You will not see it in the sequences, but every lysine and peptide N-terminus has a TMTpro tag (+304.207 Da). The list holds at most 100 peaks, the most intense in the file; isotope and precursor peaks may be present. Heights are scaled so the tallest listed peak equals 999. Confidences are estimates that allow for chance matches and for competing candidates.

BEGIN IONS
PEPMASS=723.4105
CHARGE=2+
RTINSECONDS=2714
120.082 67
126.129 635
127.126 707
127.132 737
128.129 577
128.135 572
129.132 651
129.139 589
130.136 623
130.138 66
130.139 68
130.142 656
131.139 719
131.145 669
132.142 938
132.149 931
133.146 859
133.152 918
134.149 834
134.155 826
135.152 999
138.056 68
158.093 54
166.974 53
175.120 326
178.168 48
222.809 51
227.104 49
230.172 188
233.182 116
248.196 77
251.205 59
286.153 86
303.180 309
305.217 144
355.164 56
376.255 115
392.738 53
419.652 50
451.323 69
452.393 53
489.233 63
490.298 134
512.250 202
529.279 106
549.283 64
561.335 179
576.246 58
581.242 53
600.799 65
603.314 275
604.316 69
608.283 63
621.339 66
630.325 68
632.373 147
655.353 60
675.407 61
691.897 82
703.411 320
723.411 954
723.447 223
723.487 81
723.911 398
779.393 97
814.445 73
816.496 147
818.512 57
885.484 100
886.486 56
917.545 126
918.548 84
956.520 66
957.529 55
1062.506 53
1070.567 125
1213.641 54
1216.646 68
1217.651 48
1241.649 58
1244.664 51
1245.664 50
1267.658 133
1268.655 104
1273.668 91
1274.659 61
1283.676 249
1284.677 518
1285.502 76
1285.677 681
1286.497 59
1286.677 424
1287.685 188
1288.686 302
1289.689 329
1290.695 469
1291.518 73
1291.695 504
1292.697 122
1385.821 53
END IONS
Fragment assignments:
mz,ion
175.12,y1 +R
303.18,y2 +Q
529.28,y4 +PE
630.33,y5 +T
814.45,y7 +AL
885.48,y8 +A
956.52,y9 +A
1070.57,y10 +N
376.26,b1 +A
490.30,b2 +N
561.34,b3 +A
632.37,b4 +A
703.41,b5 +A
816.50,b6 +L
917.55,b7 +T
158.09,y1-NH3
286.15,y2-NH3
512.25,y4-NH3
723.41,precursor^2
355.16,int(PEQ)
305.22,tag ion
126.13,tag reporter
127.13,tag reporter
127.13,tag reporter
128.13,tag reporter
128.14,tag reporter
129.13,tag reporter
129.14,tag reporter
130.14,tag reporter
130.14,tag reporter
130.14,tag reporter
130.14,tag reporter
131.14,tag reporter
131.15,tag reporter
132.14,tag reporter
132.15,tag reporter
133.15,tag reporter
133.15,tag reporter
134.15,tag reporter
134.16,tag reporter
135.15,tag reporter
723.91,precursor^2+i
886.49,y8+i
918.55,b7+i
957.53,y9+i
Matches:
  ANAAALTPEQR	99%
Modified residues: only the fixed ones; Elemental formula: C55[13C]7H105N17[15N]2O20; Theoretical neutral mass: 1444.7959 Da; Precursor error: +7.3 ppm; Intensity explained: 71%; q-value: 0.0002; Precursor neutral mass: 1444.806 Da; Order not shown by the fragments: P8-E9

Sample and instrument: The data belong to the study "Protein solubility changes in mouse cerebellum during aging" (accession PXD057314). Organism(s): Mus musculus. Proteins were proteolysed with trypsin. The measurements used Orbitrap Exploris 480 as the mass spectrometer and HCD for fragmentation.